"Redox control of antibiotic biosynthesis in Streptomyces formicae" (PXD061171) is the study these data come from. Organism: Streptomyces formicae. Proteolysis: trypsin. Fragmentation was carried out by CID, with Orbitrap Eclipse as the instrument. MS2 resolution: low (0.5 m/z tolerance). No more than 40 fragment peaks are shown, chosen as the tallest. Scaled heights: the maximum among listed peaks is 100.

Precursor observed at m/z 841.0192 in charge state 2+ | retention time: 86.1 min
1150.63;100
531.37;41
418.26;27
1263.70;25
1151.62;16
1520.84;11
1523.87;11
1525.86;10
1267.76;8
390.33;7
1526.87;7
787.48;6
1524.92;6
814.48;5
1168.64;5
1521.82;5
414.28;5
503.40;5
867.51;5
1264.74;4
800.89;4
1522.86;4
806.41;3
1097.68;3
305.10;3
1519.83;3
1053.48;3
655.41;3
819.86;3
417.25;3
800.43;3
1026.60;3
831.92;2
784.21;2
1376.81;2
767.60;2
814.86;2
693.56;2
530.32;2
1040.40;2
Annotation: y4 (414.28), y7 (655.41), y9 (867.51), y11 (1053.48), y12 (1150.63), y13 (1263.70), b1 (418.26), b2 (531.37), b5 (814.48), b7 (1026.60), b8 (1097.68), b9 (1168.64), b10 (1267.76), a1 (390.33), a2 (503.40), parent-H2O²⁺ (831.92), y12 isotope (1151.62), y13 isotope (1264.74)
Proposed peptide: (tmtpro)-LIPGEVIAAVPAAR
Confidence: 99%
Precursor error: -1.2 ppm
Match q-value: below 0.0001
From protein: Putative integral membrane protein (KY5_4657c, A0A291QE11)
Observed mass: 1680.024 Da
Order not shown by the fragments: G4-E5, V6-I7, P11-R14